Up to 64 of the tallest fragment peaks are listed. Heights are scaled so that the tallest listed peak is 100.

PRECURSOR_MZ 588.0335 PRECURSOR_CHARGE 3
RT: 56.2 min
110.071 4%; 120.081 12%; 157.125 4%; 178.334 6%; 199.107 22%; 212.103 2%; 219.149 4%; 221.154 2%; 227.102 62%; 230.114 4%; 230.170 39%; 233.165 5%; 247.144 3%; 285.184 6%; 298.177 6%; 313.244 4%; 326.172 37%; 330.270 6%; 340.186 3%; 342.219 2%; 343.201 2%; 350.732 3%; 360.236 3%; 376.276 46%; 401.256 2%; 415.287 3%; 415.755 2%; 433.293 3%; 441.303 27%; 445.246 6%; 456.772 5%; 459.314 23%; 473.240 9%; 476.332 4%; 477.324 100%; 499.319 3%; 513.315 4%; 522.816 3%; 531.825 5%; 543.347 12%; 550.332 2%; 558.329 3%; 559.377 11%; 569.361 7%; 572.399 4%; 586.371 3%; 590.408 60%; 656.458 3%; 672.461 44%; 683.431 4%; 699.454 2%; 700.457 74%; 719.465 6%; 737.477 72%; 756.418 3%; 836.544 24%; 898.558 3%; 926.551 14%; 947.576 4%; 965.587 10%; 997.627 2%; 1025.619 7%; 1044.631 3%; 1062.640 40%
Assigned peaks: 120.08 imm. F, 199.11 int. PE-CO, 212.10 int. TQ-H2O, 219.15 int. VF-CO, 221.15 b2-H2O²⁺, 227.10 int. PE, 230.11 int. TQ, 230.17 cleaved tag, 247.14 int. VF, 285.18 b3-H2O²⁺, 326.17 int. PEV, 330.27 a1, 340.19 int. IPE, 342.22 b4-NH3²⁺, 343.20 int. TQI, 350.73 b4²⁺, 360.24 y4-H2O²⁺, 376.28 y1, 441.30 b2-H2O, 459.31 b2, 473.24 int. PEVF, 477.32 y2, 513.32 b7²⁺, 522.82 y7-H2O²⁺, 531.83 y7²⁺, 559.38 a3, 569.36 b3-H2O, 572.40 y3-H2O, 590.41 y3, 672.46 a4, 683.43 b4-NH3, 700.46 b4, 719.47 y4-H2O, 737.48 y4, 836.54 y5, 898.56 a6, 926.55 b6, 947.58 y6-H2O, 965.59 y6, 997.63 a7, 1025.62 b7, 1044.63 y7-H2O, 1062.64 y7
Peptide call: K[TMT6plex]TQIPEVFLTK[TMT6plex] (70%); else [TMT6plex]-KTQIPEVFLTK[TMT6plex] (25%)
Source protein: Vitamin D-binding protein (GC, Q3MHN5)
Position in protein: 352-362
Species: Bos taurus

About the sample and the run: The sample comes from Homo sapiens. The peptides result from digestion with trypsin. Instrument = Orbitrap Fusion Lumos; fragmentation = HCD.